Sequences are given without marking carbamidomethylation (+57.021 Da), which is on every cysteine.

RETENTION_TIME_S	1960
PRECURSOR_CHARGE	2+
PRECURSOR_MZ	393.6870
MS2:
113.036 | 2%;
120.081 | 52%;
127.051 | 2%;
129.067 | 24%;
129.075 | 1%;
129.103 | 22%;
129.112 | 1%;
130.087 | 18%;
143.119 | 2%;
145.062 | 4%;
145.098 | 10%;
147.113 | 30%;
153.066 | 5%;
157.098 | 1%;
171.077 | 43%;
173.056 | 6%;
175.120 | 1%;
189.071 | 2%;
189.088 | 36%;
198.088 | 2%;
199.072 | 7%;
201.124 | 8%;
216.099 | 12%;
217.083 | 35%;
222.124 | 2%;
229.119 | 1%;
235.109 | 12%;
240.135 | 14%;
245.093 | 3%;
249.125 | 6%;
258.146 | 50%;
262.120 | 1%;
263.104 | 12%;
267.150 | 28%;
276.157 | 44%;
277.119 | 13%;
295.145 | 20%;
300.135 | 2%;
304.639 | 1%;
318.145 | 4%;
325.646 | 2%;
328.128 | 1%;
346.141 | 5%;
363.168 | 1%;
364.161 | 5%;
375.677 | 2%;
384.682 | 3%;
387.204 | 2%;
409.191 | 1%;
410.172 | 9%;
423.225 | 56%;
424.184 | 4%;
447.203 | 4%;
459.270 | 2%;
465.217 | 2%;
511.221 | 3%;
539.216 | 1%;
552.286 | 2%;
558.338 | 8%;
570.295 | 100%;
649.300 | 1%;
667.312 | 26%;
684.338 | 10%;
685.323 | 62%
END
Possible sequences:
* TN(+0.98)FFEK: 99%
Elemental formula: C37H51N7O12
Precursor error: -0.2 ppm
Explained intensity: 77%
Measured neutral mass: 785.359 Da
Explained peaks:
| m/z | ion |
|---|---|
| 120.081 | imm(F) |
| 129.103 | y1-H2O |
| 130.087 | y1-NH3 |
| 147.113 | y1 |
| 189.088 | a2 |
| 199.072 | b2-H2O |
| 217.083 | b2 |
| 235.109 | int(N(+0.98)F-CO) |
| 249.125 | int(FE-CO) |
| 258.146 | y2-H2O |
| 263.104 | int(N(+0.98)F) |
| 267.150 | int(FF-CO) |
| 276.157 | y2 |
| 277.119 | int(FE) |
| 295.145 | int(FF) |
| 346.141 | b3-H2O |
| 384.682 | parent-H2O++ |
| 410.172 | int(N(+0.98)FF) |
| 423.225 | y3 |
| 511.221 | b4 |
| 539.216 | int(N(+0.98)FFE) |
| 552.286 | y4-H2O |
| 570.295 | y4 |
| 667.312 | y5-H2O |
| 685.323 | y5 |

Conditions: Derived from Homo sapiens. Enzyme: trypsin. How were the ions fragmented? By HCD.